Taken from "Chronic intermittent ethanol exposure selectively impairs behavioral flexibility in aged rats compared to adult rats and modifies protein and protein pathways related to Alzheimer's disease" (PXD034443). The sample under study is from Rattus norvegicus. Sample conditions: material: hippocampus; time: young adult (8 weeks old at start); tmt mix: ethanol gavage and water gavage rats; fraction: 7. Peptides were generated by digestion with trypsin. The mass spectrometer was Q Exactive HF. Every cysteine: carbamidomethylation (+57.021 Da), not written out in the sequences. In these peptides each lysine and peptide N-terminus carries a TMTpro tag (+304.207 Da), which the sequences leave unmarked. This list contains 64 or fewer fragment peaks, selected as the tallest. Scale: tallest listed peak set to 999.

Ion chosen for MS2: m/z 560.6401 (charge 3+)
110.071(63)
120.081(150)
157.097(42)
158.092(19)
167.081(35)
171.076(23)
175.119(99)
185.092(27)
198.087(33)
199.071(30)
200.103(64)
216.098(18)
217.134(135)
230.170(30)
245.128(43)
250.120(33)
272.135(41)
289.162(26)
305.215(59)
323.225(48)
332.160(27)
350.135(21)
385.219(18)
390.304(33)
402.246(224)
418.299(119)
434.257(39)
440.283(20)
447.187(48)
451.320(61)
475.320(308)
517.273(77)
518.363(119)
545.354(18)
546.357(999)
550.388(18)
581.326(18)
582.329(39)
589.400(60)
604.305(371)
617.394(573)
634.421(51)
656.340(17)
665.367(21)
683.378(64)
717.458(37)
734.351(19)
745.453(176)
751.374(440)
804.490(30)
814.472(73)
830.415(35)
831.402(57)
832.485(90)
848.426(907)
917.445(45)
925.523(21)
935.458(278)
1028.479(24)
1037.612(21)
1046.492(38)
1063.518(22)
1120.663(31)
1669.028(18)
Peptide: LGAAQSPFSDLNR 0.99
PTMs: only the fixed ones | Monoisotopic mass: 1678.8963 Da | Mass error: +1.3 ppm | Share of listed intensity explained: 90% | Protein match: Similar to RIKEN cDNA 2010107G23 (Predicted), isoform CRA_a (Fam241b, F7EPJ6) | Taxon: Rattus norvegicus | Observed mass: 1678.898 Da | Residues whose order the peaks leave open: none
Fragment matches:
m/z 175.119: y1
m/z 289.162: y2
m/z 402.246: y3
m/z 517.273: y4
m/z 604.305: y5
m/z 751.374: y6
m/z 848.426: y7
m/z 935.458: y8
m/z 1063.518: y9
m/z 418.299: b1
m/z 475.320: b2
m/z 546.357: b3
m/z 617.394: b4
m/z 745.453: b5
m/z 832.485: b6
m/z 158.092: y1-NH3
m/z 272.135: y2-NH3
m/z 385.219: y3-NH3
m/z 734.351: y6-NH3
m/z 830.415: y7-H2O
m/z 831.402: y7-NH3
m/z 917.445: y8-H2O
m/z 1046.492: y9-NH3
m/z 814.472: b6-H2O
m/z 390.304: a1
m/z 518.363: a3
m/z 589.400: a4
m/z 717.458: a5
m/z 804.490: a6
m/z 157.097: internal-SP-CO
m/z 167.081: internal-SP-H2O
m/z 185.092: internal-SP
m/z 198.087: internal-QS-H2O
m/z 200.103: internal-AQ
m/z 216.098: internal-QS
m/z 217.134: internal-PF-CO
m/z 245.128: internal-PF
m/z 332.160: internal-SPF
m/z 350.135: internal-FSD
m/z 447.187: internal-PFSD
m/z 120.081: immonium F
m/z 305.215: cleaved tag